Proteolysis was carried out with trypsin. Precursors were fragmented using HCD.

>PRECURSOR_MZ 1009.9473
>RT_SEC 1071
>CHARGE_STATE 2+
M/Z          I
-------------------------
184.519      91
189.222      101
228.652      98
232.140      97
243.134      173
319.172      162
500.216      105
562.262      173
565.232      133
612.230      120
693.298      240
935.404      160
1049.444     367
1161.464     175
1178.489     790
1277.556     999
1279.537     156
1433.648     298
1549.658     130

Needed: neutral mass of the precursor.
It is 2017.880 Da, since (m/z − 1.00728) × 2 gives that value.

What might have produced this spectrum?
{"IENNDGVVENNQMNESGR": "99%"}

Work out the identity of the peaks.
y2 +GR at 232.140, y3 +S at 319.172, y5 +NE at 562.262, y6 +M at 693.298, y8 +NQ at 935.404, y9 +N at 1049.444, y10 +E at 1178.489, y11 +V at 1277.556, y13 +GV at 1433.648, b2 +IE at 243.134, y10-NH3 at 1161.464

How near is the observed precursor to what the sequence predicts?
m/z (calc) = 1009.9452; error = +2.0 ppm.

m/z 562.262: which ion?
The ion observed at m/z 562.262 is y5. It represents the last 5 residues (NESGR), charge 1+.

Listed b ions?
b2.

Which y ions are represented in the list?
y2, y3, y5, y6, y8, y9, y10, y11 and y13.